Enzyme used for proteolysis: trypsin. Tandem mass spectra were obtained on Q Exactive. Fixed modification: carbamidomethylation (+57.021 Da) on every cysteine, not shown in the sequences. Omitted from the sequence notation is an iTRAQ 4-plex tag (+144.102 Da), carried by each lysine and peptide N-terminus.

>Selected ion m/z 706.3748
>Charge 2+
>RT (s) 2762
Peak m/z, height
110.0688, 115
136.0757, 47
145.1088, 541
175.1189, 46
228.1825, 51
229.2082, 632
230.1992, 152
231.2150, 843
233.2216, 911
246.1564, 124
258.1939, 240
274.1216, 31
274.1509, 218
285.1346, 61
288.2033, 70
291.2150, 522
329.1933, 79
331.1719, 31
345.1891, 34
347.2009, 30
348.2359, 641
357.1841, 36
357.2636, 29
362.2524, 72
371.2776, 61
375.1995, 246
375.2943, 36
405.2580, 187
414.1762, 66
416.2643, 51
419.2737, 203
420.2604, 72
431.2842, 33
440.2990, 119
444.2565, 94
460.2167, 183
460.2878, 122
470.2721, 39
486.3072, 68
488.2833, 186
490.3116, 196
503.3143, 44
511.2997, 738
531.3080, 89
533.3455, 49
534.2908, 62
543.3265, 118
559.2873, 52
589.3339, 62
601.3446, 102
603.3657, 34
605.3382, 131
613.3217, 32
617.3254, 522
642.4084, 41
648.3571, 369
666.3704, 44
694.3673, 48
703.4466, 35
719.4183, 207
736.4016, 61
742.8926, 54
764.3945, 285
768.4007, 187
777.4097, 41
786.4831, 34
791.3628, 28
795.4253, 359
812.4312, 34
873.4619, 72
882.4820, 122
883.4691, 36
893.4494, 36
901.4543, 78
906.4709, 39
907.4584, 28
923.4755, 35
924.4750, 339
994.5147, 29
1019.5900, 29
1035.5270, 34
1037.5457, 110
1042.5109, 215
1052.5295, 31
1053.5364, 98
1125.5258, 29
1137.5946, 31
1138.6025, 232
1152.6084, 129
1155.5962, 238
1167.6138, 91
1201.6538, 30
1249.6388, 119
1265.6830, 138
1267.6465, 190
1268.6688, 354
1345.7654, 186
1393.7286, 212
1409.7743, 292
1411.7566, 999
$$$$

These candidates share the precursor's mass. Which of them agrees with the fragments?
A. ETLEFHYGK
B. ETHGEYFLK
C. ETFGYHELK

Answer: A (ETLEFHYGK). Matched fragment ions of the b and y series: 14 for A, 5 for B and 6 for C.

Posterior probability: 0.99
Fragment ions: imm. Y at 136.0757; intact tag at 145.1088; a1 at 246.1564; b1 at 274.1509; y1 at 291.2150; a2 at 347.2009; y2 at 348.2359; b2 at 375.1995; internal-EFH at 414.1762; a3 at 460.2878; b3-H2O at 470.2721; b3 at 488.2833; y3 at 511.2997; a4 at 589.3339; b4 at 617.3254; y4 at 648.3571; a5 at 736.4016; b5 at 764.3945; y5 at 795.4253; a6 at 873.4619; b6 at 901.4543; y6 at 924.4750; y7 at 1037.5457; y8 at 1138.6025
Looks chimeric with: ILCYTQAGAK, 2+, precursor 706.89. Ions: y2 at 362.2524; b2 at 371.2776; y3 at 419.2737; y4 at 490.3116; b3 at 531.3080; b4 at 694.3673; y6 at 719.4183; y7 at 882.4820; b6 at 923.4755; b7 at 994.5147; y8 at 1042.5109; y9 at 1155.5962